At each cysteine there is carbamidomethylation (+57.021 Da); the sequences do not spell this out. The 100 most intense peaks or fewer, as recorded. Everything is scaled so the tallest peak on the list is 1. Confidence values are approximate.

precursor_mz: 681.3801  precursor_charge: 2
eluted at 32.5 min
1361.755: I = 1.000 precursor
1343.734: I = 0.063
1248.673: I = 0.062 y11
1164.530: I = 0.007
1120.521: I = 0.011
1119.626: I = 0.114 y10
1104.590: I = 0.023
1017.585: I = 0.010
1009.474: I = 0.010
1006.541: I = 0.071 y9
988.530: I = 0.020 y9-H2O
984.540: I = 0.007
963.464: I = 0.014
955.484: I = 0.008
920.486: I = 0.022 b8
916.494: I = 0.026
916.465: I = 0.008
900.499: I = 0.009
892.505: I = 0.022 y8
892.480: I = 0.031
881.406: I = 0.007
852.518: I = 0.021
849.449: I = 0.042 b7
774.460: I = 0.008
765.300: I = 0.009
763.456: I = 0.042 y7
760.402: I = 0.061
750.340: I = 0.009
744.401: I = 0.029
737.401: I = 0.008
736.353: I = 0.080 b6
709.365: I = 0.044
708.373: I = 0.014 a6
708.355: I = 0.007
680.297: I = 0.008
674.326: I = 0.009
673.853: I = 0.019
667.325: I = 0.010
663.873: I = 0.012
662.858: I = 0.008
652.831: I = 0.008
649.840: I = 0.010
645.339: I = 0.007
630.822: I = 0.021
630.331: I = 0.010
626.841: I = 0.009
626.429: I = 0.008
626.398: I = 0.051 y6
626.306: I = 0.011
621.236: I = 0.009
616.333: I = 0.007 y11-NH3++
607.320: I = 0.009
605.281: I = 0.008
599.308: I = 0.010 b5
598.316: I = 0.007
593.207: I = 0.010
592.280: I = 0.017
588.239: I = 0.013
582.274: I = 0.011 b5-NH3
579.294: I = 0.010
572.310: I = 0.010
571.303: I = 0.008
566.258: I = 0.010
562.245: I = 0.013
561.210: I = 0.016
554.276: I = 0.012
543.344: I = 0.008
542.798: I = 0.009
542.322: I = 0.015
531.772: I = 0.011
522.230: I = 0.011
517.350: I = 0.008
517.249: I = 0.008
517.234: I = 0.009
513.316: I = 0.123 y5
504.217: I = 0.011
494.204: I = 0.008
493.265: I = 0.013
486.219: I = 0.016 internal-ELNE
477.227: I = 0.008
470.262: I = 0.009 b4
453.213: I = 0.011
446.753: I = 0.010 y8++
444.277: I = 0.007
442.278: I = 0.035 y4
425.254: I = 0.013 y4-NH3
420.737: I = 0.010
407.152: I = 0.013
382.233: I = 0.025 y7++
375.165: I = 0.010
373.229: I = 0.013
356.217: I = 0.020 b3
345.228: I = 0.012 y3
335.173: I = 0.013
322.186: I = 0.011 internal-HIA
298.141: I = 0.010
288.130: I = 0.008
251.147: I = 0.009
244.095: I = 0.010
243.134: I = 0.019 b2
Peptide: IELNEHIAPLGR
Estimated confidence: almost certain, 99%
Elemental formula: C60H100N18O18
Calculated mass: 1360.7463 Da
Precursor mass error: -0.5 ppm
Cleavages seen: 9 of 11
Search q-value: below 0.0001
Source protein: histidine kinase (phoR, A0A0H3C6G0)
Organism: Caulobacter vibrioides
Measured neutral mass: 1360.746 Da
Stretches of unproven order: L10-R12

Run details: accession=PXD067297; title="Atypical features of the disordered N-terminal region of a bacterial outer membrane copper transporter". Source species: Caulobacter vibrioides NA1000. enzyme=trypsin. Analysis was carried out on timsTOF Pro.